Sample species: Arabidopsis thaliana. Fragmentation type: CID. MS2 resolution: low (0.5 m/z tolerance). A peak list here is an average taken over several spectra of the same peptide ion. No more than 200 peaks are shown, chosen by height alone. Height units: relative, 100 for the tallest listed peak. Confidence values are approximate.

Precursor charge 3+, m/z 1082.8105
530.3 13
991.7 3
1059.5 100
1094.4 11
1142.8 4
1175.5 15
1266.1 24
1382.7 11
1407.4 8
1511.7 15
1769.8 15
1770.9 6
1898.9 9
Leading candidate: [+304.2054]-GEETQEM[+15.9949]QEEEEESSDPVFDNAIQR, tentative, 60%
Peaks accounted for: y9+ 1059.5; y9++ 530.3; b9+ 1382.7; b10+ +E 1511.7; b12+ +EE 1769.8; b13+ +E 1898.9; b16++ +SSD 1094.4; b17++ +P 1142.8; b19++ +VF 1266.1; b22-H2O++ 1407.4; b12+ isotope 1770.9